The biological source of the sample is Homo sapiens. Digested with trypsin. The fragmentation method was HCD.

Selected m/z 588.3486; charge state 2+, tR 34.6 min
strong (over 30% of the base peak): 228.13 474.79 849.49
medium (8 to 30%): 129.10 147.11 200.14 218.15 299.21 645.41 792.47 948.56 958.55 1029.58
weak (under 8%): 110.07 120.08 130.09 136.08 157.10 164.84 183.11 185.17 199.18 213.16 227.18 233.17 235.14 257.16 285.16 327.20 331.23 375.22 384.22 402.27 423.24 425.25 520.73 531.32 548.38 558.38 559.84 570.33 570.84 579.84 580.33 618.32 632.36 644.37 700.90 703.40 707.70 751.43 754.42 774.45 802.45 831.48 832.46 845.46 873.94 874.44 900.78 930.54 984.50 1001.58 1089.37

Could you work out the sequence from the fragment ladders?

The 2+ precursor ion, m/z 588.3486, has neutral mass 1174.683 Da.

Reading the y ions from the C-terminus, with water plus a proton (19.018) as the start:
y1 147.11: +128.09 = K
y2 218.15: +71.04 = A
y3 331.23: +113.08 = L/I
y4 402.27: +71.04 = A
y5 558.38: +156.11 = R
y6 645.41: +87.03 = S
y7 792.47: +147.06 = F
y8 849.49: +57.02 = G
y9 948.56: +99.07 = V
Difference between MH+ and the last y ion: 227.13 = a gap consistent with A + R, or L/I + N, or Q + V

From a start of one proton (1.007), the b ions read from the N-terminal end:
b ion 228.13: +227.12 = a gap consistent with A + R, or L/I + N, or Q + V
b ion 327.20: +99.07 = V
b ion 384.22: +57.02 = G
b ion 618.32: +234.10 = a gap consistent with A + Y, or F + S, or H + P
b ion 845.46: +227.14 = a gap consistent with A + R, or L/I + N, or Q + V
b ion 958.55: +113.09 = L/I
b ion 1029.58: +71.03 = A
MH+ less water exceeds the last b ion by 128.10, corresponding to K

These singly charged ions give only part of the sequence: {227.12}VGFSRALAK. Read L as L or I.

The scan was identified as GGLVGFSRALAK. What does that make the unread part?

Gap 227.12 -> GGL (227.127)
Calculated mass 1174.682 Da; observed 1174.683 Da.

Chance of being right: 99%
Ions assigned: 120.08 imm(F); 129.10 y1-H2O; 130.09 y1-NH3; 147.11 y1; 200.14 a3; 218.15 y2; 228.13 b3; 299.21 a4; 327.20 b4; 331.23 y3; 384.22 b5; 402.27 y4; 423.24 b9++; 425.25 y8++; 474.79 y9++; 531.32 y10++; 558.38 y5; 559.84 y11++; 618.32 b7; 645.41 y6; 792.47 y7; 831.48 y8-H2O; 832.46 y8-NH3; 845.46 b9; 849.49 y8; 930.54 y9-H2O; 948.56 y9; 958.55 b10; 1001.58 a11; 1029.58 b11